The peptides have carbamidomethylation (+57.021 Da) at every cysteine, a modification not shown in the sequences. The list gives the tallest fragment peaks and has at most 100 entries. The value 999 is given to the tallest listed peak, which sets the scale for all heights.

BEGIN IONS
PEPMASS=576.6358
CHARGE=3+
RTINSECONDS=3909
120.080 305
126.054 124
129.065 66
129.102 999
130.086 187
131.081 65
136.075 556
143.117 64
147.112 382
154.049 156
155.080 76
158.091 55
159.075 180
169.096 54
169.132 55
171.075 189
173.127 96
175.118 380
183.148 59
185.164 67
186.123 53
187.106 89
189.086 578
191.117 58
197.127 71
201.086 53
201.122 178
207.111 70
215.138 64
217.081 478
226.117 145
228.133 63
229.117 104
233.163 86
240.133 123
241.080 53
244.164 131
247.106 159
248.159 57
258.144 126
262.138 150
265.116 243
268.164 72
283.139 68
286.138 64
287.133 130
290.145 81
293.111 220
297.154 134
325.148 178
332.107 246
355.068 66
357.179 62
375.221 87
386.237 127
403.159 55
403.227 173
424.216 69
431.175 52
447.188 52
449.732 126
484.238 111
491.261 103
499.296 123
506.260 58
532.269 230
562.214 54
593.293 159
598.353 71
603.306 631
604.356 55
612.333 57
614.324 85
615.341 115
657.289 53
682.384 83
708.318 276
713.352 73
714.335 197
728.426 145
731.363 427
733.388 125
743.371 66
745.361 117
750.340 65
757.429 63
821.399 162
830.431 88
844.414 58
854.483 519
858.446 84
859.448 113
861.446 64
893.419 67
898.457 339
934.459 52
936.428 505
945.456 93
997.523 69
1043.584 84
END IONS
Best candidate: TGQKPGLTDVQAELDR
ID confidence: 0.99
PTMs: none
Molecular formula: C72H122N22O27
Mass error: +0.3 ppm
Intensity explained: 24%
Bonds covered: 11 of 15
Protein: Dynein light intermediate chain (DYNC1LI2, A0A671TNY4)
Protein's organism: Sparus aurata
Measured neutral mass: 1726.886 Da
Annotated peaks:
ion	m/z
a2	131.081
y1-NH3	158.091
b2	159.075
y1	175.118
int. PGL	268.164
b3	287.133
y2	290.145
y6-H2O++	357.179
y3	403.227
b9++	449.732
int. PGLTD	484.238
y4	532.269
y5	603.306
b7	682.384
y6-H2O	713.352
y6-NH3	714.335
y6	731.363
y7	830.431
b9	898.457
y8	945.456
b10	997.523

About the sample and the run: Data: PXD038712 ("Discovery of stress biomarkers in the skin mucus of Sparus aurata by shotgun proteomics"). The analysed material came from Sparus aurata. Sample details: material: skin mucus; treatment: hypoxia. The proteins were cleaved with trypsin. Spectrometer: Q Exactive.